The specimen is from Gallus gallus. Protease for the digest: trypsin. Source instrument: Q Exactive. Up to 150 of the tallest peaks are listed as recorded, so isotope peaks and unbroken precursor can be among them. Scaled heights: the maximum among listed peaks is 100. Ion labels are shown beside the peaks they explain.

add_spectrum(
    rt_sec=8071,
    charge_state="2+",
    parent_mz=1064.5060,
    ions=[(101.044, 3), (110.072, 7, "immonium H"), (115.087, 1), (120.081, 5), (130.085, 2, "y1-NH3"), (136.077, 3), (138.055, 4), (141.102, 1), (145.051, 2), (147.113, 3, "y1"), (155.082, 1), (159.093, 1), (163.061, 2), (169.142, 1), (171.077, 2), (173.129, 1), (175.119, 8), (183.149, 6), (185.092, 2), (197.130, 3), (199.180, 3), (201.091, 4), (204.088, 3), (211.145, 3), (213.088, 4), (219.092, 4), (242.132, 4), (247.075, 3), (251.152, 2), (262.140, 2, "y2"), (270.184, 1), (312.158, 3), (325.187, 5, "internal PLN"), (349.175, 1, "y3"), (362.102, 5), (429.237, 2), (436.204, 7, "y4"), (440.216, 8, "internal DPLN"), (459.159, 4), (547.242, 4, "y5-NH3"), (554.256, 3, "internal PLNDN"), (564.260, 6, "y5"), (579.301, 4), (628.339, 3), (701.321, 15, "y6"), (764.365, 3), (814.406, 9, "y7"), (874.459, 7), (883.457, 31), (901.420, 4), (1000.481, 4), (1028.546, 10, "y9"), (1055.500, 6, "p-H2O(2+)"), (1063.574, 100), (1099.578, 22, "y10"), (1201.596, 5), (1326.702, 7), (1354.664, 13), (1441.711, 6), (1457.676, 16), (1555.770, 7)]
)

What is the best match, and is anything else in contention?
1. NM[Oxidation]DPLNDNVATLLHQSSDK 98%

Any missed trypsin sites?
None.

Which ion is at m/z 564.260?
The signal at m/z 564.260 is annotated y5: the last 5 residues (QSSDK), charge 1+.